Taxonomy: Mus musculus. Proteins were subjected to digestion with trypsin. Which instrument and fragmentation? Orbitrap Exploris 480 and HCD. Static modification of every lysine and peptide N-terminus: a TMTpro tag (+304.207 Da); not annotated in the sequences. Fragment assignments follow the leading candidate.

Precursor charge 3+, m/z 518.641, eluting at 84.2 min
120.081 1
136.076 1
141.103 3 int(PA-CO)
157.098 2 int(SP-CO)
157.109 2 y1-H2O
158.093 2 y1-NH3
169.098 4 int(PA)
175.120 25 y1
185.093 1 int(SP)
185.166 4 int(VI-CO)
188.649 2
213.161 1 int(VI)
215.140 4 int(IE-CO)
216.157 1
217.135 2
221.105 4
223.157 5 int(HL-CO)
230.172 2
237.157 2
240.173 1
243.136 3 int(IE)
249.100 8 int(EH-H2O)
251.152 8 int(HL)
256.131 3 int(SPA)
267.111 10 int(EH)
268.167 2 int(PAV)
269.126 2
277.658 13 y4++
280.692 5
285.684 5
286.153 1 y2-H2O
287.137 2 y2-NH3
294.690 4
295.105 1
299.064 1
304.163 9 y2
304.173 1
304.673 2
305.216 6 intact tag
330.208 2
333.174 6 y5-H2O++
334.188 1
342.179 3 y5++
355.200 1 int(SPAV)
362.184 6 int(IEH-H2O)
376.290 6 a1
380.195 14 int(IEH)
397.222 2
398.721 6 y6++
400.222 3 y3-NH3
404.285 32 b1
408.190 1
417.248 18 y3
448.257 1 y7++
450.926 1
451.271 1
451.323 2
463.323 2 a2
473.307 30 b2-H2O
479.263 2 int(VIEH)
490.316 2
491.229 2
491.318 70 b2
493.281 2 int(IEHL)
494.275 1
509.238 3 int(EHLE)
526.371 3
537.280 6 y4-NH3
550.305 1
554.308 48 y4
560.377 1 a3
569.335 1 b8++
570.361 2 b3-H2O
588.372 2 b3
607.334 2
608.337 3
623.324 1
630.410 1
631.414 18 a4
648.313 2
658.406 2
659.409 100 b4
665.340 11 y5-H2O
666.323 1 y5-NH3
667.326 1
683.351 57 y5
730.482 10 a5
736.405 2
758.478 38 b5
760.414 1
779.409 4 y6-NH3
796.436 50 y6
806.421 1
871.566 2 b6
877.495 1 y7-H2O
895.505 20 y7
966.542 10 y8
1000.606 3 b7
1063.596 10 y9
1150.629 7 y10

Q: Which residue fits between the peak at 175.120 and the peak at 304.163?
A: The observed gap, 129.043, agrees with the residue mass of glutamate (E), 129.043.

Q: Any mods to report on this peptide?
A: No reportable modification.

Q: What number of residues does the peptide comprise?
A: Length: 11 residues.

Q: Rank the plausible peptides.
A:
1) VSPAVIEHLER, secure, 99%

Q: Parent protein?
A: Glutamyl-tRNA(Gln) amidotransferase subunit C, mitochondrial (Gatc, Q8CBY0), residues 50 to 60.

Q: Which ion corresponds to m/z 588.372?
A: The identity of the m/z 588.372 peak is b3: the first 3 residues (VSP), charge 1+.